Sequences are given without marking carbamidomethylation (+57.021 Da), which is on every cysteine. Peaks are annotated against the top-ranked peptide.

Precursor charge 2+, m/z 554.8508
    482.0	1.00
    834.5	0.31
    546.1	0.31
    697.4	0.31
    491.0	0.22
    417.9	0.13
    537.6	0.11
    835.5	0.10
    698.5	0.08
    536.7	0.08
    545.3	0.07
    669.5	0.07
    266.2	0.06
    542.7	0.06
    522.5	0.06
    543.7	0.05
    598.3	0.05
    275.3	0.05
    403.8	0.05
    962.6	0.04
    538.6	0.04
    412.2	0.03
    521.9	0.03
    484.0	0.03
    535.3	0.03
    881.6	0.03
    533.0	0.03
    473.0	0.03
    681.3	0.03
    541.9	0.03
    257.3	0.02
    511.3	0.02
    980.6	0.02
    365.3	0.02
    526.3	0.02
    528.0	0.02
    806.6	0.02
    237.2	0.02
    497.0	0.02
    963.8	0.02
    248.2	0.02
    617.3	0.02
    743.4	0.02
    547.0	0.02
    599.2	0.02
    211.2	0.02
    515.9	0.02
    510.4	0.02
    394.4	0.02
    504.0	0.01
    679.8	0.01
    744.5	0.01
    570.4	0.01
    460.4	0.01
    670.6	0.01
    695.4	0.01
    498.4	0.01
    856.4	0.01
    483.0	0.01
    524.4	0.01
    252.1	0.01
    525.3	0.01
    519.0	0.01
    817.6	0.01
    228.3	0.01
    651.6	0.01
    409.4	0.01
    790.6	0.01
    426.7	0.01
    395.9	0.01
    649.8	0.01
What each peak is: {"y(2) +KK": 275.3, "y(3) +H": 412.2, "y(4) +V": 511.3, "y(8)": 881.6, "b(6)": 598.3, "b(7) +V": 697.4, "b(8) +H": 834.5, "b(8)++": 417.9, "b(9) +K": 962.6, "b(9)++": 482.0, "y(2)-H2O": 257.3, "a(7)": 669.5, "precursor-H2O++": 546.1, "b(6) M+1": 599.2, "b(7) M+1": 698.5, "b(8) M+1": 835.5, "b(9) M+1": 963.8}
Match: ARLGSIVHKK 98%
Theoretical neutral mass: 1107.6877 Da
Intensity explained: 63%
Bonds covered: 5 of 9
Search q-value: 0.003
Precursor neutral mass: 1107.687 Da
Residues whose order the peaks leave open: A1-R2, L3-I6

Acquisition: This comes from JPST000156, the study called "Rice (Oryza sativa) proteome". Source organism: Oryza sativa. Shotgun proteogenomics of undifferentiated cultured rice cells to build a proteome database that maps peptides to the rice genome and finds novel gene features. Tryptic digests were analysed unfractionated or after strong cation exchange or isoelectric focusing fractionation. Conditions of this sample: material: undifferentiated cultured cells; extract: tryptic digest. Cleavage enzyme: trypsin. Instrument = LTQ Orbitrap. Low-resolution MS/MS; allow 0.5 m/z on fragment masses.